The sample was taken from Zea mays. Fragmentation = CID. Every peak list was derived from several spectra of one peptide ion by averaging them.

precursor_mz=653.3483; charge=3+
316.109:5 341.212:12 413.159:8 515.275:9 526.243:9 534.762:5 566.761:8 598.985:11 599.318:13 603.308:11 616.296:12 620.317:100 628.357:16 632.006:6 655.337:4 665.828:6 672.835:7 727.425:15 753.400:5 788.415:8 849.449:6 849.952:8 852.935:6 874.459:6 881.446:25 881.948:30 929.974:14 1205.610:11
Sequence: VPGEELKPAYM[+15.9949]VISSPPK, probability 0.99
Modifications: oxidation on M11; Elemental formula: C89H144N20O27S; Calculated monoisotopic mass: 1957.0231 Da; Explained intensity: 87%; Cleavages seen: 10 of 17
Marked peaks: 316.109 internal GEE | 341.212 y3 | 413.159 internal PGEE | 515.275 y5 | 526.243 internal PGEEL | 603.308 y11^2 | 616.296 b11^2 | 620.317 y17^3 | 628.357 y6 | 632.006 precursor-CH4SO^3 | 665.828 b12^2 | 727.425 y7 | 753.400 b7 | 788.415 y14^2 | 849.449 y16-CH4SO^2 | 849.952 y16-CH4SO^2+i | 852.935 y15^2 | 874.459 y8 | 881.446 y16^2 | 881.948 y16^2+i | 929.974 y17^2 | 1205.610 y11